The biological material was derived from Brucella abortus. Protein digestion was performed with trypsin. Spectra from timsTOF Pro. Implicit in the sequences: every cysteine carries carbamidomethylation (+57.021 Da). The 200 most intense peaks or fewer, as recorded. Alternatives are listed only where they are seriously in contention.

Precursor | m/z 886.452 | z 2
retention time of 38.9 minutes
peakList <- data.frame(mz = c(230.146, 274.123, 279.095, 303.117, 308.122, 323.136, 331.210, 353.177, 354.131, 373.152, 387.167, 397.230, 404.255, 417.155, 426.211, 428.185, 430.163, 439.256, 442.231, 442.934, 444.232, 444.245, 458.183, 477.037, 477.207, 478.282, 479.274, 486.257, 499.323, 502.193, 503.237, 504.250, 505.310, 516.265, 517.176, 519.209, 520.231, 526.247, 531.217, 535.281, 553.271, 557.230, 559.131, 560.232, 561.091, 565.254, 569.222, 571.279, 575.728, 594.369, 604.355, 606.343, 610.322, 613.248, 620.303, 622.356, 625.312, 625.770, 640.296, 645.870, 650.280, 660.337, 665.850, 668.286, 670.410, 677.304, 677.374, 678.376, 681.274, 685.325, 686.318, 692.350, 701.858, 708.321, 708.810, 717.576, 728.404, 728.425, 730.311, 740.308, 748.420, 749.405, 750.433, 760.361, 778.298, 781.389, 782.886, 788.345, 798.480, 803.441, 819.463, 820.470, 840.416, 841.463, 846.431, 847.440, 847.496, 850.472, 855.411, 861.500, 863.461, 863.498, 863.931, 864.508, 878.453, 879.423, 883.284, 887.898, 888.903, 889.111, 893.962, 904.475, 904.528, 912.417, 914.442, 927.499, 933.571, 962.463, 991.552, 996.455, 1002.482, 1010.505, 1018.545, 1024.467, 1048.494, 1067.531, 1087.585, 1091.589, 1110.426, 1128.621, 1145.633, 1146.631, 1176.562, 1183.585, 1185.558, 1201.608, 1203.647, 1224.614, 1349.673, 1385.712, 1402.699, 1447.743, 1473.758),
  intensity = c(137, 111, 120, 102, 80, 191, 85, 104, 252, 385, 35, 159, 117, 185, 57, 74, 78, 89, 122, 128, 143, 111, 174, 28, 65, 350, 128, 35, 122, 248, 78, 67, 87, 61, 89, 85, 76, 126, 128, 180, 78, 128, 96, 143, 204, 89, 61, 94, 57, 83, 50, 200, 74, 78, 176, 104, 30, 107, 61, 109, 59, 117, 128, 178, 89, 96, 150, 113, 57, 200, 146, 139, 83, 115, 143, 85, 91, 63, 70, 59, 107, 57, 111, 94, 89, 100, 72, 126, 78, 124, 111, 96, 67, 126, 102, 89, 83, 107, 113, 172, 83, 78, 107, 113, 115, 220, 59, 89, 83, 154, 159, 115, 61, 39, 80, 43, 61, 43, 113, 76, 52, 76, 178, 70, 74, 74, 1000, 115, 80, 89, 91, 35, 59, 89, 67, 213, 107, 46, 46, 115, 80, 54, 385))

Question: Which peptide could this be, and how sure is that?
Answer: VNIDENPELAAQFGVR
Assignment confidence: firm, 99%

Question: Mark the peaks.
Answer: y3 (331.210) | y4 (478.282) | y5 (606.343) | y6 (677.374) | y7 (748.420) | y8 (861.500) | y10 (1087.585) | y12++ (665.850) | b4 (442.231) | b5 (571.279) | b6 (685.325) | b5-H2O (553.271) | b6-NH3 (668.286) | PELAAQ internal (610.322) | y6 iso1 (678.376)

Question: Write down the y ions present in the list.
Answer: y3, y4, y5, y6, y7, y8, y10 and y12.

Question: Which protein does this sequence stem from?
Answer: Thioredoxin (trx-1, Q57AF5), residues 57 to 72.

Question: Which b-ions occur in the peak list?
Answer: b4, b5 and b6.

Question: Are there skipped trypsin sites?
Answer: No missed sites.